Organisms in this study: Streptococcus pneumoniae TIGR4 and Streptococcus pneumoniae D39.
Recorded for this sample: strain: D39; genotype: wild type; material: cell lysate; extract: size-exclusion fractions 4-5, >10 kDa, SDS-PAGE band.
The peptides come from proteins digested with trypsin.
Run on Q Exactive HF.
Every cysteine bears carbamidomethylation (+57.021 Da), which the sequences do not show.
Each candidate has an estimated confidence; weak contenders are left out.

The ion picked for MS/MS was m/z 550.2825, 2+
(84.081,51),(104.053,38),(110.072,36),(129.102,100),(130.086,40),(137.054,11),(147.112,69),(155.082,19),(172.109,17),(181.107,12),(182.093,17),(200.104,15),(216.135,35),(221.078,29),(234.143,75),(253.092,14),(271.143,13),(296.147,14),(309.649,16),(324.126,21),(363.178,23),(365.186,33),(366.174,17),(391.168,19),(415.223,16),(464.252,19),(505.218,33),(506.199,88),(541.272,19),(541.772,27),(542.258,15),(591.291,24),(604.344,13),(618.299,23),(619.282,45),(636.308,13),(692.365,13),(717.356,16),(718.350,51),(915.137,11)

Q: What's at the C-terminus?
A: Lysine (K).

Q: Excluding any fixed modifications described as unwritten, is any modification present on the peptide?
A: No, nothing to report.

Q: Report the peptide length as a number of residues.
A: A total of 10 residues.

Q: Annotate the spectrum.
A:
mz,ion
147.112,y1
234.143,y2
365.186,y3
464.252,y4
692.365,y6
415.223,y7²⁺
200.104,b2
271.143,b3
636.308,b6
129.102,y1-H2O
130.086,y1-NH3
216.135,y2-H2O
182.093,b2-H2O
391.168,b4-NH3
505.218,b5-H2O
506.199,b5-NH3
618.299,b6-H2O
619.282,b6-NH3
309.649,b6-H2O²⁺
717.356,b7-H2O
718.350,b7-NH3
172.109,a2
541.272,parent-H2O²⁺
541.772,parent-NH3²⁺
253.092,internal HD
366.174,internal HDI
84.081,imm K-NH3
104.053,imm M
110.072,imm H

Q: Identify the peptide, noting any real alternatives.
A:
1) QAAHDIVMSK, 99%

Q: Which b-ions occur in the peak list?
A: b2, b3 and b6.

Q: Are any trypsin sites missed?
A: None.